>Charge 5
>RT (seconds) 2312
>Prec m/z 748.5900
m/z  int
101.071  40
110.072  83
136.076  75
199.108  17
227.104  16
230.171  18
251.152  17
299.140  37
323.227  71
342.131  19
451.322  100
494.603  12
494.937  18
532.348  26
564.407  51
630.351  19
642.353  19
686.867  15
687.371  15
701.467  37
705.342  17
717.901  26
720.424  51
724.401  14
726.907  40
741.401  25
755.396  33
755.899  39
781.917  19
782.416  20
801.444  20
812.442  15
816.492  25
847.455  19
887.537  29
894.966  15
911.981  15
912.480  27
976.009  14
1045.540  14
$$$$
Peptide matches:
1) (+304.21)-YYQHLYSIHLAEQPEDSTMQLADHIK(+304.21) (secure)
Modifications: a TMTpro tag on the N-terminus and a TMTpro tag on K26; Formula: C156[13C]14H258N38[15N]4O50S; Calculated monoisotopic mass: 3737.9009 Da; Mass error: +3.4 ppm; Intensity explained: 64%; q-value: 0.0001; Organism: Mus musculus
Ion assignments: y1 = 451.322; y2 = 564.407; y3 = 701.467; y4 = 816.492; y5 = 887.537; y10++ = 724.401; y11++ = 781.917; y13++ = 894.966; b8++ = 686.867; b9++ = 755.396; b11++ = 847.455; b12++ = 911.981; b13++ = 976.009; int PE-CO = 199.108; int PE = 227.104; int HL = 251.152; int PED = 342.131; Q immonium = 101.071; H immonium = 110.072; Y immonium = 136.076; b8++ isotope = 687.371; b9++ isotope = 755.899; y11++ isotope = 782.416; b12++ isotope = 912.480

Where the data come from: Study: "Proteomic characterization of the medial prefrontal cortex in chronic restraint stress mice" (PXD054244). The sample was prepared from Mus musculus. Sample details: material: medial prefrontal cortex. The digesting enzyme was trypsin. Which instrument? Orbitrap Fusion Lumos.